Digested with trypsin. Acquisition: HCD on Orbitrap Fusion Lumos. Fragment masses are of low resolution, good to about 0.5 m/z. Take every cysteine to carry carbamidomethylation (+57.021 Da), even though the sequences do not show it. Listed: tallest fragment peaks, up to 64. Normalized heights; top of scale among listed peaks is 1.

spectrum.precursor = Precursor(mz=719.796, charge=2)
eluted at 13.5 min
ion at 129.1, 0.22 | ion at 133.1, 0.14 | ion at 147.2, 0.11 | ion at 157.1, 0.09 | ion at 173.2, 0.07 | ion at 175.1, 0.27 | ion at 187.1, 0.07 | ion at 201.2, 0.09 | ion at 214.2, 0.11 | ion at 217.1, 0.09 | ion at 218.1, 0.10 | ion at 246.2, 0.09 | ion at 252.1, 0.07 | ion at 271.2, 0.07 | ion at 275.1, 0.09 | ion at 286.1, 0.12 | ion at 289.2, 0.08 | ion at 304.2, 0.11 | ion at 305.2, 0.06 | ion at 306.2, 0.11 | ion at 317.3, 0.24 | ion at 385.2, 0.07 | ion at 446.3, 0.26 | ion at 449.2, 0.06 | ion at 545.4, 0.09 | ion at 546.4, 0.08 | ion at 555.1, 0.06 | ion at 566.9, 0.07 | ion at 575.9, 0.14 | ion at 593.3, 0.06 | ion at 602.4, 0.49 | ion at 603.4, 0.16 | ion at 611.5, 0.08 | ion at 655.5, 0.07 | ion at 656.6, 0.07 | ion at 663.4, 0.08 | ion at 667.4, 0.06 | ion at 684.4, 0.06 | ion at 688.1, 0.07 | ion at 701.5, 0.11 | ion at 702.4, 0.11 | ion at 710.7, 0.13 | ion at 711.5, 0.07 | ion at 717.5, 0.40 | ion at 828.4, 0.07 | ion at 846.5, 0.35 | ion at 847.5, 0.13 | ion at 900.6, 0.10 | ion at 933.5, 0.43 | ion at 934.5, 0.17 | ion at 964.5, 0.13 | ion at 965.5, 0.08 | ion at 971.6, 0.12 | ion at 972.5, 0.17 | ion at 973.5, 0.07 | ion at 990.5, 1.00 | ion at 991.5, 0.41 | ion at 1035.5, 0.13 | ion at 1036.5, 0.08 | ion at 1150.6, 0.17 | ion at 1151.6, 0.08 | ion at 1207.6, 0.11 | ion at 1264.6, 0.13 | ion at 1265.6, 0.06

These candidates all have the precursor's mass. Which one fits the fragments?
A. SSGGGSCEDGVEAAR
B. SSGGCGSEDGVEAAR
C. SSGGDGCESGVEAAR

B; SSGGCGSEDGVEAAR.

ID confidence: 99%
Interpreted peaks: 246.2: y2, 317.3: y3, 446.3: y4, 545.4: y5, 602.4: y6, 717.5: y7, 846.5: y8, 933.5: y9, 990.5: y10, 1150.6: y11, 575.9: y11++, 1207.6: y12, 1264.6: y13, 289.2: b4, 449.2: b5, 593.3: b7, 828.4: y8-H2O, 972.5: y10-H2O, 566.9: y11-H2O++, 667.4: y14-H2O++, 157.1: b2-H2O, 214.2: b3-H2O, 271.2: b4-H2O, 147.2: a2, 175.1: y1 or b2, 710.7: parent-H2O++, 603.4: y6 13C, 847.5: y8 13C, 934.5: y9 13C, 991.5: y10 13C, 1151.6: y11 13C, 1265.6: y13 13C